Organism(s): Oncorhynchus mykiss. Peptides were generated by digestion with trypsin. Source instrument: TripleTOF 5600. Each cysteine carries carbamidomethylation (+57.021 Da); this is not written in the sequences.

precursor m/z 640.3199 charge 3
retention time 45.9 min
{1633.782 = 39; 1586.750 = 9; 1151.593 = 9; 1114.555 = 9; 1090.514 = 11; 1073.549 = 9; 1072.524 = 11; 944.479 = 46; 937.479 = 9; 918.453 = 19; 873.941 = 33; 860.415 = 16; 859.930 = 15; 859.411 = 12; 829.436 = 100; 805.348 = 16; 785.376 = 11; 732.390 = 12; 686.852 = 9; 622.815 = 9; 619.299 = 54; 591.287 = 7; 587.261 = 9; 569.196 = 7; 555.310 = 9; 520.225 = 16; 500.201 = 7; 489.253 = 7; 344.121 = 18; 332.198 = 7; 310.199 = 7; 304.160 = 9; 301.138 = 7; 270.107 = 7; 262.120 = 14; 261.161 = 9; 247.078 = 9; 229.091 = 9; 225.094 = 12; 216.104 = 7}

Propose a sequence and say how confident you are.
1) TAIFNNDAKDPIVSEER (confidence 99%)

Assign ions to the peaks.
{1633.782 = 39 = y14; 1586.750 = 9 = none; 1151.593 = 9 = none; 1114.555 = 9 = none; 1090.514 = 11 = b10; 1073.549 = 9 = none; 1072.524 = 11 = b10-H2O; 944.479 = 46 = y8; 937.479 = 9 = none; 918.453 = 19 = none; 873.941 = 33 = y15++; 860.415 = 16 = none; 859.930 = 15 = none; 859.411 = 12 = none; 829.436 = 100 = y7; 805.348 = 16 = none; 785.376 = 11 = none; 732.390 = 12 = y6; 686.852 = 9 = y12++; 622.815 = 9 = none; 619.299 = 54 = y5; 591.287 = 7 = none; 587.261 = 9 = none; 569.196 = 7 = none; 555.310 = 9 = none; 520.225 = 16 = none; 500.201 = 7 = none; 489.253 = 7 = none; 344.121 = 18 = internal-NND; 332.198 = 7 = internal-AIF; 310.199 = 7 = none; 304.160 = 9 = y2; 301.138 = 7 = none; 270.107 = 7 = none; 262.120 = 14 = internal-FN; 261.161 = 9 = internal-IF; 247.078 = 9 = none; 229.091 = 9 = none; 225.094 = 12 = none; 216.104 = 7 = none}

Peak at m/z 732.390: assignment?
m/z 732.390 is y6: the last 6 residues (IVSEER), charge 1+.

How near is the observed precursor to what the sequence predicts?
The calculated m/z is 640.3217, so the error is -2.8 ppm.

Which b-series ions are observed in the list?
b10.

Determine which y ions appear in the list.
y2, y5, y6, y7, y8, y12, y14 and y15.